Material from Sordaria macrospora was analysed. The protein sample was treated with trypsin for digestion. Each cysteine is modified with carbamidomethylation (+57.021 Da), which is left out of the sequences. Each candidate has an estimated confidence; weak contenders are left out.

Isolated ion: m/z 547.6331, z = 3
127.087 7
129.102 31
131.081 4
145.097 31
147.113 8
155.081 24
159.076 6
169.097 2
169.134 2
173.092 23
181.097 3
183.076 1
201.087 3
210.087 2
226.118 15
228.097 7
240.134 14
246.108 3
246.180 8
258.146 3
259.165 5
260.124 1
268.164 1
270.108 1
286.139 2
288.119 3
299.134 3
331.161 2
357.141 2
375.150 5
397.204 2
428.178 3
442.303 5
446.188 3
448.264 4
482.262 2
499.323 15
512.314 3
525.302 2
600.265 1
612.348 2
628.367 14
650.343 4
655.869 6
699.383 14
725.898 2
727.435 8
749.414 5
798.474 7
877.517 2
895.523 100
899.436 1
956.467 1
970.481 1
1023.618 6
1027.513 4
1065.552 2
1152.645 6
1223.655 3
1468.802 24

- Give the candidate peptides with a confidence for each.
  ATASSAEKPAVEGPVVK
Confidence in the match: 99%

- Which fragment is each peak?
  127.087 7 unassigned
129.102 31 y1-H2O
131.081 4 internal AS-CO
145.097 31 a2
147.113 8 y1
155.081 24 b2-H2O
159.076 6 internal AS
169.097 2 internal PA
169.134 2 unassigned
173.092 23 b2
181.097 3 unassigned
183.076 1 internal AE-H2O
201.087 3 internal AE
210.087 2 unassigned
226.118 15 b3-H2O
228.097 7 internal ASS-H2O
240.134 14 internal EK-H2O
246.108 3 internal ASS
246.180 8 y2
258.146 3 internal EK
259.165 5 unassigned
260.124 1 internal TAS
268.164 1 internal PAV
270.108 1 internal SAE-H2O
286.139 2 internal VEG
288.119 3 internal SAE
299.134 3 unassigned
331.161 2 b4
357.141 2 unassigned
375.150 5 internal SSAE
397.204 2 internal PAVE
428.178 3 unassigned
442.303 5 y4
446.188 3 unassigned
448.264 4 y9 2+
482.262 2 unassigned
499.323 15 y5
512.314 3 y10 2+
525.302 2 unassigned
600.265 1 b7-H2O
612.348 2 y12 2+
628.367 14 y6
650.343 4 unassigned
655.869 6 y13 2+
699.383 14 y14 2+
725.898 2 y15-H2O 2+
727.435 8 y7
749.414 5 unassigned
798.474 7 y8
877.517 2 y9-H2O
895.523 100 y9
899.436 1 unassigned
956.467 1 unassigned
970.481 1 unassigned
1023.618 6 y10
1027.513 4 unassigned
1065.552 2 unassigned
1152.645 6 unassigned
1223.655 3 unassigned
1468.802 24 y15

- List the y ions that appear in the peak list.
  y1, y2, y4, y5, y6, y7, y8, y9, y10, y12, y13, y14 and y15.

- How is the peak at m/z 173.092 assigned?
  You are looking at b2 at m/z 173.092, which corresponds to the first 2 residues (AT), charge 1+.